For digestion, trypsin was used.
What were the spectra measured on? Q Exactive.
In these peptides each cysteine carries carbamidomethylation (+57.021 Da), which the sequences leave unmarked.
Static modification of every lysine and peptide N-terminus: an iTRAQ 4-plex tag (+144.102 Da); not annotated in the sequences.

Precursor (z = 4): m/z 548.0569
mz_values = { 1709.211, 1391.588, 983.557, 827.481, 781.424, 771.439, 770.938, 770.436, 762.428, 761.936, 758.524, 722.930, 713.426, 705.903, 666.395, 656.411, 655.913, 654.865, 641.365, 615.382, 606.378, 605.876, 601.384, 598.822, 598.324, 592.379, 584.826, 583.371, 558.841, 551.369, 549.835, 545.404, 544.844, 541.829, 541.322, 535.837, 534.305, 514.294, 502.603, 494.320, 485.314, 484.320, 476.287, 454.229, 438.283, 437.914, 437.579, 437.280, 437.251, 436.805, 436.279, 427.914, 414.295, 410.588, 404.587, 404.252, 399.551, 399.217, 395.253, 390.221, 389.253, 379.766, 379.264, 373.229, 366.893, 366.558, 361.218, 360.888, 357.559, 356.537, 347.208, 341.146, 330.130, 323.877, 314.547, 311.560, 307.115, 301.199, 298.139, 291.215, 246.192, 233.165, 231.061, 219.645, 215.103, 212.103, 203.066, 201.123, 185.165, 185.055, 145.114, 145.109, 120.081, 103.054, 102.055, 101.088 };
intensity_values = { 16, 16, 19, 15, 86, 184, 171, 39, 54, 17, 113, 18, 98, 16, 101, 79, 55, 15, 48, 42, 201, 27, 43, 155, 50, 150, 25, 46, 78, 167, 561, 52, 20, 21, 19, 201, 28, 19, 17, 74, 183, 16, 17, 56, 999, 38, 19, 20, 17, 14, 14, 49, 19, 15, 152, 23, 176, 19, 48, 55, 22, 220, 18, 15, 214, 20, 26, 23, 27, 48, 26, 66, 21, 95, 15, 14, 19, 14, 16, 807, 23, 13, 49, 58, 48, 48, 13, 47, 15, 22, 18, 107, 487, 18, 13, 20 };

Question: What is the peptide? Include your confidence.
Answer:
1. KKS[+79.9663]PNELVDDLFK (confidence 99%)

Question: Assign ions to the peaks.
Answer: 291.215 [y1], 438.283 [y2], 219.645 [y2 2+], 551.369 [y3], 666.395 [y4], 781.424 [y5], 534.305 [b5 2+], 356.537 [b5 3+], 598.822 [b6 2+], 399.551 [b6 3+], 437.251 [b7 3+], 758.524 [b3-H3PO4], 379.766 [b3-H3PO4 2+], 485.314 [b5-H3PO4 2+], 549.835 [b6-H3PO4 2+], 606.378 [b7-H3PO4 2+], 655.913 [b8-H3PO4 2+], 713.426 [b9-H3PO4 2+], 770.938 [b10-H3PO4 2+], 827.481 [b11-H3PO4 2+], 203.066 [internal DD-CO], 212.103 [internal PN], 215.103 [internal VD], 231.061 [internal DD], 330.130 [internal VDD], 341.146 [internal PNE], 454.229 [internal PNEL], 102.055 [imm(E)], 120.081 [imm(F)], 145.109 [cleaved tag], 656.411 [b8-H3PO4 2+ isotope], 771.439 [b10-H3PO4 2+ isotope]